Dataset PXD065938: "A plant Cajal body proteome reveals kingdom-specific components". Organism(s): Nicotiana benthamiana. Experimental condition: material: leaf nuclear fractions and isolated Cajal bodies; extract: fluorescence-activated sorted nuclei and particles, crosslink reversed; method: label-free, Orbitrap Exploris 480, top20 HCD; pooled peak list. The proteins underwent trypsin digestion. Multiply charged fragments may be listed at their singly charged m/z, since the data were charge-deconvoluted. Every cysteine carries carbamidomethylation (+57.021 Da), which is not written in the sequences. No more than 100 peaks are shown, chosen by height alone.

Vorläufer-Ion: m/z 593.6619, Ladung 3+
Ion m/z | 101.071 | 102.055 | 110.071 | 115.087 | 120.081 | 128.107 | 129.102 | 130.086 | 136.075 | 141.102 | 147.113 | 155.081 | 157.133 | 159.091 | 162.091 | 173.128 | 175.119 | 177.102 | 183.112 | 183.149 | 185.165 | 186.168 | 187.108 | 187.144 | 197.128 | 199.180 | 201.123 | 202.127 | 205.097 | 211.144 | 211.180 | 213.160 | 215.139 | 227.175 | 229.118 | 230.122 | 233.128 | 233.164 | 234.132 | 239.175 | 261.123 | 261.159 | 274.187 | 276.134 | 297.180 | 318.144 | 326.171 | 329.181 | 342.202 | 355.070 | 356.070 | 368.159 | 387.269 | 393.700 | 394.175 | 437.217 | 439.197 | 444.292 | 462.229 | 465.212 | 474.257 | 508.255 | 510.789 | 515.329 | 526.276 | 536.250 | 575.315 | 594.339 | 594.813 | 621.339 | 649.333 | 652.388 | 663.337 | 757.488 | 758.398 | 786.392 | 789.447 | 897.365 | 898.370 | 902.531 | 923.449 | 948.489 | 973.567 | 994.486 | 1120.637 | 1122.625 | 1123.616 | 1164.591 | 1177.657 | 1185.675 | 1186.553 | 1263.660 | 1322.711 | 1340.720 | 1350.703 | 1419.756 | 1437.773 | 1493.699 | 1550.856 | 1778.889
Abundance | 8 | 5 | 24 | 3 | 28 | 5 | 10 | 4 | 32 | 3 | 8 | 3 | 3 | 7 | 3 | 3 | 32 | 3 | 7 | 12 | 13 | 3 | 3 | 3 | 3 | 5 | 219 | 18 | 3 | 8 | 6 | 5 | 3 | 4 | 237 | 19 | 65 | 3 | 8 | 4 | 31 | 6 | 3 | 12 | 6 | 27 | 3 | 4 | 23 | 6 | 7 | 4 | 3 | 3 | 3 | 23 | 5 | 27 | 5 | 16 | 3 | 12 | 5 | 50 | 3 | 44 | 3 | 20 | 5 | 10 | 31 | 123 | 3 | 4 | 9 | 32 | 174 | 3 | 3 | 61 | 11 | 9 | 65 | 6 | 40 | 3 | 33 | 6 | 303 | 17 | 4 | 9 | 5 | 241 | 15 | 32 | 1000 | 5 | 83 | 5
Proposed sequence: DLLPYGFAIHHAGLVR, probability 99%
Mods: none
Molecular formula: C84H127N23O20
Calculated monoisotopic mass: 1777.9628 Da
Precursor error: +0.6 ppm
Matched intensity: 88%
Bonds covered: 14 of 15
Precursor neutral mass: 1777.964 Da
Order not fixed by the main ion series: D1-L2
Explained peaks: 175.119 y1+, 274.187 y2+, 387.269 y3+, 444.292 y4+, 515.329 y5+, 652.388 y6+, 789.447 y7+, 902.531 y8+, 973.567 y9+, 1120.637 y10+, 1177.657 y11+, 1340.720 y12+, 1437.773 y13+, 1550.856 y14+, 229.118 b2+, 342.202 b3+, 201.123 a2+, 177.102 int GF-CO, 183.149 int LP-CO, 185.165 int LV-CO, 199.180 int LL-CO, 205.097 int GF, 211.144 int LP, 213.160 int LV, 227.175 int LL, 233.128 int PY-CO, 261.123 int PY, 276.134 int GFA, 318.144 int PYG, 368.159 int YGF, 439.197 int YGFA, 465.212 int PYGF, 536.250 int PYGFA, 649.333 int PYGFAI, 110.071 H immonium, 120.081 F immonium, 136.075 Y immonium, 186.168 int LV-CO iso1, 202.127 a2+ iso1, 230.122 b2+ iso1, 234.132 int PY-CO iso1